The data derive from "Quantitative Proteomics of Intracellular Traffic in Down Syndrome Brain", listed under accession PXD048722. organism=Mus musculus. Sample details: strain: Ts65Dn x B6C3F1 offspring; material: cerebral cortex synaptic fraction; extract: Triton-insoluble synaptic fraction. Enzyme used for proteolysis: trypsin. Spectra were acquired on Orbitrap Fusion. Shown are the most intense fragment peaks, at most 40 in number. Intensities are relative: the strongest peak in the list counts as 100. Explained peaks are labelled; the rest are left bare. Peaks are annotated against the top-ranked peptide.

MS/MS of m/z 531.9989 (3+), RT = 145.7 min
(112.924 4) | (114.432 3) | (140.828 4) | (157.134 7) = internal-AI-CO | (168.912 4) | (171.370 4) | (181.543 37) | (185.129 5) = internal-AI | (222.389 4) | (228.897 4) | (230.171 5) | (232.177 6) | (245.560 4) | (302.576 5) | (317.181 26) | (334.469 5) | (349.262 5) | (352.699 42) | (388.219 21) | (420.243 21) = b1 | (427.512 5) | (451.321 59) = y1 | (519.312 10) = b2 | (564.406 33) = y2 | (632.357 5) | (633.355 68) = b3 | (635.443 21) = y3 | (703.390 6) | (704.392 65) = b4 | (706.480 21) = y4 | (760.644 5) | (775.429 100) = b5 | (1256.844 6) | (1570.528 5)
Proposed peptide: [+304.2071]-DVNAAIAAIK[+304.2071] (confidence 99%)
PTMs: a TMTpro tag on the N-terminus and a TMTpro tag on K10; Calculated monoisotopic mass: 1592.9747 Da; Precursor mass error: +0.1 ppm; Intensity explained: 65%; Protein's organism: Mus musculus; Stretches of unproven order: none